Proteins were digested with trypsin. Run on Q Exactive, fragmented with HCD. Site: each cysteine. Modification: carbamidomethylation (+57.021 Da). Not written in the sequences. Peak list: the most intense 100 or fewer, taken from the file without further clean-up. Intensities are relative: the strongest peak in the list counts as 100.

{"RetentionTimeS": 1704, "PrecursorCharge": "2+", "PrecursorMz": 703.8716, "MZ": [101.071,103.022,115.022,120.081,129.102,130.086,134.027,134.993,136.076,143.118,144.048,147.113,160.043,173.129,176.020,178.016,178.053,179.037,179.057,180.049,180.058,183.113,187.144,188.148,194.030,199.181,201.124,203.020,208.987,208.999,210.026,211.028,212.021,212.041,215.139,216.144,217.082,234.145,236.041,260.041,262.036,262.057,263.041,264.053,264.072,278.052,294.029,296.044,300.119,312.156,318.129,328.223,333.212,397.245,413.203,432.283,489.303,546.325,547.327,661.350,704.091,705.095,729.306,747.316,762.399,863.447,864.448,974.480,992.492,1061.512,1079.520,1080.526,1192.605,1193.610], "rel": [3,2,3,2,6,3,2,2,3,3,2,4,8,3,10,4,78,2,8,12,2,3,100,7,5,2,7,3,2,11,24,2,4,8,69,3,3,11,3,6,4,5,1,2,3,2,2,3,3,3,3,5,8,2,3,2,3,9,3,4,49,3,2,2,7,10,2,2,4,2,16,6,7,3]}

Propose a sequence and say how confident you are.
TLISETTDGGVVSK
P(correct): 99%

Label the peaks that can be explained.
129.10 (y1-H2O+), 130.09 (y1-NH3+), 147.11 (y1+), 173.13 (internal-IS-CO), 183.11 (internal-IS-H2O), 187.14 (a2+), 188.15 (a2+ 13C), 201.12 (internal-IS), 215.14 (b2+), 216.14 (b2+ 13C), 217.08 (internal-SE), 234.15 (y2+), 300.12 (internal-SET-H2O), 318.13 (internal-SET), 328.22 (b3+), 333.21 (y3+), 397.25 (b4-H2O+), 432.28 (y4+), 489.30 (y5+), 546.33 (y6+), 547.33 (y6+ 13C), 661.35 (y7+), 762.40 (y8+), 863.45 (y9+), 864.45 (y9+ 13C), 974.48 (y10-H2O+), 992.49 (y10+), 1061.51 (y11-H2O+), 1079.52 (y11+), 1080.53 (y11+ 13C), 1192.61 (y12+), 1193.61 (y12+ 13C)

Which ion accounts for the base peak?
m/z: 187.144 | Ion: a2+ | Description: the first 2 residues (TL), charge 1+, minus CO

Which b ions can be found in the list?
b2 and b3.

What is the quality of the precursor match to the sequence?
Using the theoretical m/z of 703.8723, one obtains an error of -1.0 ppm.